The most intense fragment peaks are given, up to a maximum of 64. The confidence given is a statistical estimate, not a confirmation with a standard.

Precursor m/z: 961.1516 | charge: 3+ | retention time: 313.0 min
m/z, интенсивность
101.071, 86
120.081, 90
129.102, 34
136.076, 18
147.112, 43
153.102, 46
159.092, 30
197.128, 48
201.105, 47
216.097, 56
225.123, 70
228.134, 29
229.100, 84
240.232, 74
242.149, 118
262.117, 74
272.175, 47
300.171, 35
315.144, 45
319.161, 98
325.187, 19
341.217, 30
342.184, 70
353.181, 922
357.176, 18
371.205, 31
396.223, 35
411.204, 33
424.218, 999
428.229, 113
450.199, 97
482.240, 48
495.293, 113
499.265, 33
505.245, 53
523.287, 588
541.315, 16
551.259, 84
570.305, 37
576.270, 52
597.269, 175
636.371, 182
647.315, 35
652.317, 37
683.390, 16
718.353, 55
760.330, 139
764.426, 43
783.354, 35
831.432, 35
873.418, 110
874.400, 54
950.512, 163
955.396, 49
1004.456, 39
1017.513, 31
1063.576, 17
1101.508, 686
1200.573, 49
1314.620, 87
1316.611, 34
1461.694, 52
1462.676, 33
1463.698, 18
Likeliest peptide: (-17.03)-QLQAVLQWIAASQFNVPMLYFMGDK
Conf.: 99%
Elemental formula: C135H201N31O35S2; Protein match: A-kinase anchor protein 4 (AKAP4, Q5JQC9); Residues: 773-797; Precursor neutral mass: 2880.433 Da; Order taken from the database: Q1-L2, I9-A10, A11-Q13, G23-D24
Annotated peaks: 424.218 = b4; 353.181 = b3; 1101.508 = y9; 523.287 = b5; 636.371 = b6; 597.269 = y5; 950.512 = b8; 760.330 = y6; 242.149 = internal-LQ; 495.293 = a5; 428.229 = internal-LQW; 873.418 = y7; 319.161 = y3; 450.199 = y4; 120.081 = Imm-F; 1314.620 = y11; 101.071 = Imm-Q; 551.259 = y9^2; 229.100 = internal-PM; 262.117 = internal-FN; 225.123 = b2; 342.184 = internal-PML; 216.097 = internal-SQ; 874.400 = y15^2; 505.245 = internal-PMLY; 1461.694 = y12; 1200.573 = y10; 197.128 = a2; 201.105 = internal-PM-CO; 272.175 = internal-WI-CO; 315.144 = internal-QW; 147.112 = y1; 764.426 = b7; 1004.456 = y8; 652.317 = internal-PMLYF; 396.223 = a4; 300.171 = internal-WI; 783.354 = internal-PMLYFM; 129.102 = y1-H2O; 499.265 = internal-QWIA; 371.205 = internal-WIA; 341.217 = internal-VLQ; 159.092 = Imm-W; 325.187 = a3; 136.076 = Imm-Y; 541.315 = internal-LQWI

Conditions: The sample is from Homo sapiens. Enzyme: trypsin. Fragmentation technique: HCD.